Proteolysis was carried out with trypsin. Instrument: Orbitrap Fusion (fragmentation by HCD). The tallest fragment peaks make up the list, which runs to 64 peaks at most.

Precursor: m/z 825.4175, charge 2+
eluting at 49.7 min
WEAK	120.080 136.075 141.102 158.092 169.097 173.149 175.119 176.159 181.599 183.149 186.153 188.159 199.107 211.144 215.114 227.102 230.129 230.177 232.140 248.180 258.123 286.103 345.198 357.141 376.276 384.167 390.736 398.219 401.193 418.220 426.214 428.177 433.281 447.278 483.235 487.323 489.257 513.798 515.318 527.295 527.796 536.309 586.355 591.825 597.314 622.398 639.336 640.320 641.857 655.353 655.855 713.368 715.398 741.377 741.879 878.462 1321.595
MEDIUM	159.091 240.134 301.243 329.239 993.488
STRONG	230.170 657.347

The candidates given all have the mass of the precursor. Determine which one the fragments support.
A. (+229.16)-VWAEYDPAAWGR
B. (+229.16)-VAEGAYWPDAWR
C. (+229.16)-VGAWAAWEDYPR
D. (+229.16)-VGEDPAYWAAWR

Best fit: A

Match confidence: 99%
What each peak is:
imm. Y 136.08
int(PA-CO) 141.10
y_1-NH3 158.09
imm. W 159.09
int(PA) 169.10
y_1 175.12
y_2-NH3 215.11
int(WA-CO) 230.13
intact tag 230.17
y_2 232.14
int(PAA) 240.13
int(WA) 258.12
a_1 301.24
b_1 329.24
y_3-NH3 401.19
y_3 418.22
int(PAAW) 426.21
int(PAAWG) 483.24
a_2 487.32
y_4 489.26
b_2 515.32
b_3 586.36
y_6-NH3 640.32
y_6 657.35
b_4 715.40
b_5 878.46
b_6 993.49
y_11 1321.60